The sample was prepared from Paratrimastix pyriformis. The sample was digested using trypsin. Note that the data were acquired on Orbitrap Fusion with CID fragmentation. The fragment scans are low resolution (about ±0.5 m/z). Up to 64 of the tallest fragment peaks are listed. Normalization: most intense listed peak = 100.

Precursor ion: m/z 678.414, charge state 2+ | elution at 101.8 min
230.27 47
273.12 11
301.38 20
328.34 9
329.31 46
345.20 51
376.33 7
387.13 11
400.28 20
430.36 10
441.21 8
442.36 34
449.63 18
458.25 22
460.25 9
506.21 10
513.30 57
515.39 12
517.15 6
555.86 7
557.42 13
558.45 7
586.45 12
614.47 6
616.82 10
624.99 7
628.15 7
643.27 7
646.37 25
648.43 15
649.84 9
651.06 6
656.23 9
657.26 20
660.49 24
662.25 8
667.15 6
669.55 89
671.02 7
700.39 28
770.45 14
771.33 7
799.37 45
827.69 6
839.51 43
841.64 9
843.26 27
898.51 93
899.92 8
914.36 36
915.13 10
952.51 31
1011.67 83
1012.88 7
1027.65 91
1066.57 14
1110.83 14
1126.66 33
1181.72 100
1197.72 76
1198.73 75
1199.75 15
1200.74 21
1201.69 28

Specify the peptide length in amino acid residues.
Peptide length = 11 residues.

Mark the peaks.
557.42 y(5)
770.45 y(7) +NV
841.64 y(8) +A
898.51 y(9) +G
1011.67 y(10) +L
515.39 b(3) +(tmt)-DLG
586.45 b(4) +A
700.39 b(5) +N
799.37 b(6) +V
1181.72 b(10)
430.36 a(2)
345.20 y(3) or b(1)
458.25 y(4) or b(2)
669.55 precursor-H2O(2+)
771.33 y(7)+i

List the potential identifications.
(tmt)-DLGANVVLVAR (prob. 99%)

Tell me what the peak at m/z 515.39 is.
The m/z 515.39 peak is b(3), meaning the first 3 residues (DLG), charge 1+.